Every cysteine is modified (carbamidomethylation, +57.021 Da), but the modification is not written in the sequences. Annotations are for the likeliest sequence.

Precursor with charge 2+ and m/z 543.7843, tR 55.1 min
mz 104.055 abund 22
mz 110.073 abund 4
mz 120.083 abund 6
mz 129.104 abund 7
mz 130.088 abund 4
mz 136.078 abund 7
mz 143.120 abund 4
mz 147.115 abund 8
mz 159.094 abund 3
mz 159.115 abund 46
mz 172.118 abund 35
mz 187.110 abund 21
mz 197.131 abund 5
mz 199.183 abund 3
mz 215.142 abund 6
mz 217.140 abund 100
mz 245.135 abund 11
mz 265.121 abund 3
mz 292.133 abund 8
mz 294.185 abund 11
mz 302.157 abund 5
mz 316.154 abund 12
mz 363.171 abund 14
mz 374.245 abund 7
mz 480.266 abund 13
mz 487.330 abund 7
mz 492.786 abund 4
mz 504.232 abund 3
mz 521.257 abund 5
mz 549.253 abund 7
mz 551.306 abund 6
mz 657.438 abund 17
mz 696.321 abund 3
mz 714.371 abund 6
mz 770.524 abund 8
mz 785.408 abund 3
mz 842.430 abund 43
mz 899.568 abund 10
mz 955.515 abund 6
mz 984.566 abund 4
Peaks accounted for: y1 +K = 147.115 | y2 +F = 294.185 | y3 +W = 480.266 | y4 +A = 551.306 | y5 +Y = 714.371 | y6 +A = 785.408 | y7 +G = 842.430 | y8 +I = 955.515 | b2 +MI = 245.135 | b3 +G = 302.157 | y1-18 = 129.104 | y1-17 = 130.088 | a2 = 217.140 | internal GAY = 292.133 | internal GAYA = 363.171 | immonium M = 104.055 | immonium F = 120.083 | immonium Y = 136.078 | immonium W = 159.094
Leading candidate: MIGAYAWFK
Confidence: very strong
Modifications: none | Calculated monoisotopic mass: 1085.5368 Da | Share of listed intensity explained: 57% | Cleavages seen: 8 of 8 | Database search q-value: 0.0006 | Source protein: Peptidase (CNY62_04240, A0A1D2LLK9) | Taxon: Brochothrix thermosphacta | Precursor neutral mass: 1085.554 Da | Residues the ladder does not order: none

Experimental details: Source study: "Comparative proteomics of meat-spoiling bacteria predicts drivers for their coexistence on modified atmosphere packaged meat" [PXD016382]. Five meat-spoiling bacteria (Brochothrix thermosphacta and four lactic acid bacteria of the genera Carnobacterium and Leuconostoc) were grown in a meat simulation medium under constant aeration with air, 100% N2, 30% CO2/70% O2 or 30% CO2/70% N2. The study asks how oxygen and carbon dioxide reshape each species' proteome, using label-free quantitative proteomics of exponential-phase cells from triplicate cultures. Sample details: material: bacterial cells; medium: meat simulation medium; time: exponential growth phase. Peptides were generated by digestion with trypsin. Acquisition details: instrument Q Exactive HF-X, fragmentation HCD.